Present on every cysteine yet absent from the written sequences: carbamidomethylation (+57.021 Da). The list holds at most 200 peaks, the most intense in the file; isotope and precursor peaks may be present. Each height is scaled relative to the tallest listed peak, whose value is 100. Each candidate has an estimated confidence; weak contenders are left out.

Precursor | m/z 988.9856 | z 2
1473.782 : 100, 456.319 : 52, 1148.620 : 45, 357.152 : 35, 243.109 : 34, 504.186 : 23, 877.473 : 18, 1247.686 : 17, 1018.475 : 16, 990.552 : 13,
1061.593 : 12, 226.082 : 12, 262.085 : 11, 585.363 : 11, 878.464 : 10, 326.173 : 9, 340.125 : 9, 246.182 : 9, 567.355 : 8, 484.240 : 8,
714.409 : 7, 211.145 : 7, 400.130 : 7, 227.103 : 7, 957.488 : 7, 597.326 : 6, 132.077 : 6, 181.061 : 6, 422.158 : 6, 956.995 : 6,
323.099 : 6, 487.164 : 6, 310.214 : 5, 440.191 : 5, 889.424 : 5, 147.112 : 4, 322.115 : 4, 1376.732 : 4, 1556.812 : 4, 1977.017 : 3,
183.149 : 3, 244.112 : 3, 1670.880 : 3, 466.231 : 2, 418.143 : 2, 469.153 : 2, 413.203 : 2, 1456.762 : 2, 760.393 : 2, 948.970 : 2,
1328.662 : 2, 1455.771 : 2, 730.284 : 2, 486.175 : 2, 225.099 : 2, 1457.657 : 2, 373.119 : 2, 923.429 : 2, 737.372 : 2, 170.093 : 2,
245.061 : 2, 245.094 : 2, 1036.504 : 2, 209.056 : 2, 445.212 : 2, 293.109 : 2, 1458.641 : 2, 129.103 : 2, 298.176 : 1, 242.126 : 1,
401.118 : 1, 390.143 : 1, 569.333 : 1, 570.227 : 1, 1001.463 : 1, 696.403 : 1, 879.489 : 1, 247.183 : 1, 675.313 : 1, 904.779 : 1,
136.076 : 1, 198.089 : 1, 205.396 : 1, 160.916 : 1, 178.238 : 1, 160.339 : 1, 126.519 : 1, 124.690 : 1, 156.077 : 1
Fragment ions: y13+ at 1473.782, y4+ at 456.319, y10+ at 1148.620, b3+ at 357.152, b2+ at 243.109, b4+ at 504.186, y7+ at 877.473, y11+ at 1247.686, y9+ at 1061.593, b2-NH3+ at 226.082, int. NM(+15.99) at 262.085, y5+ at 585.363, int. PEV at 326.173, b3-NH3+ at 340.125, y2+ at 246.182, y5-H2O+ at 567.355, int. PEVSA at 484.240, y6+ at 714.409, int. PL at 211.145, int. PE at 227.103, int. PEVSAI at 597.326, int. YEE at 422.158, b4-NH3+ at 487.164, int. PLV at 310.214, b4-CH4SO+ at 440.191, y1+ at 147.112, y12+ at 1376.732, y14-CH4SO+ at 1556.812, int. PL-CO at 183.149, b2+ iso1 at 244.112, int. PEVS at 413.203, y13-NH3+ at 1456.762, y13-H2O+ at 1455.771, b6+ at 730.284, b4-H2O+ at 486.175, b2-H2O+ at 225.099, b13-CH4SO+ at 1457.657, b9-CH4SO+ at 923.429, int. M(+15.99)P at 245.094, b10-CH4SO+ at 1036.504, y1-H2O+ at 129.103, int. QNM(+15.99) at 390.143, y2+ iso1 at 247.183, imm Y at 136.076
Rank 1: NQNM(+15.99)PEVSAIYEEPLVK
Assignment confidence: 99%
Other possibilities: nothing close
Modifications: oxidation on M4
Molecular formula: C86H137N21O30S
Intensity explained: 78%
Bond coverage: 13 of 16
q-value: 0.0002
Protein: Stomatin-like protein 2, mitochondrial isoform X1 (LOC113495470, A0A7E5VPD3)
Precursor neutral mass: 1975.957 Da

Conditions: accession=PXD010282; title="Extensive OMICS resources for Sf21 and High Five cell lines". Species listed for the study: Spodoptera frugiperda and Trichoplusia ni. Experimental condition: strain: High Five; material: cells; extract: tryptic peptides, high pH reversed-phase prefractionated; method: MaxQuant Andromeda peak list, HCD FTMS. Protease: trypsin. Fragment peaks have been charge-reduced to 1+ wherever their charge could be determined.